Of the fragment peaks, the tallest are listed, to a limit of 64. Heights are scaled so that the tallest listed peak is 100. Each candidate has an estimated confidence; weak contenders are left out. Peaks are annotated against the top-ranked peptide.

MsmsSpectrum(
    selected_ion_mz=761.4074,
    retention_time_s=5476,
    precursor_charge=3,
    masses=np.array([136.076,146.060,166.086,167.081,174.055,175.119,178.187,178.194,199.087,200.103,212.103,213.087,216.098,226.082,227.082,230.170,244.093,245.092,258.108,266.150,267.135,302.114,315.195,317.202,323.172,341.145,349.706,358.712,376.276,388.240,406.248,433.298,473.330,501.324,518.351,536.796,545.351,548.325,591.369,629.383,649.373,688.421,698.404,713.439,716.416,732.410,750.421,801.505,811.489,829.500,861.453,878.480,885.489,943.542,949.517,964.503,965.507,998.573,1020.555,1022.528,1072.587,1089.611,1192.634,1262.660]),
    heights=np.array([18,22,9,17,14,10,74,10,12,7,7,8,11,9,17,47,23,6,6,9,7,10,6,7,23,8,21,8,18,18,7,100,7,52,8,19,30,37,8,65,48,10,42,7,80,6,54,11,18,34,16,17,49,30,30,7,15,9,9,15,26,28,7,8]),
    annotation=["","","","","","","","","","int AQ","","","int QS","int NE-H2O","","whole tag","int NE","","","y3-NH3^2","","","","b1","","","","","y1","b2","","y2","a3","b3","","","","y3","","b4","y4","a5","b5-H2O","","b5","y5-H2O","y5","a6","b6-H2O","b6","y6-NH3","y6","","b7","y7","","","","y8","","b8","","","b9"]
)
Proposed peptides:
1. [+229.1629]-SALQSINEW[+3.9949]AAQTTDGK[+229.1629] [fairly high, 90%]
Modified residues: a TMT 6/10/11-plex tag on the N-terminus, oxidation to kynurenine on W9 and a TMT 6/10/11-plex tag on K17; Elemental formula: C92[13C]8H162N24[15N]2O34; Calculated monoisotopic mass: 2281.1956 Da; Explained intensity: 62%; Cleavages seen: 16 of 16; Protein's organism: Homo sapiens; Measured neutral mass: 2281.200 Da

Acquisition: The biological source of the sample is Homo sapiens. The proteins underwent trypsin digestion. The fragmentation method was HCD, and the measurements were made on Q Exactive.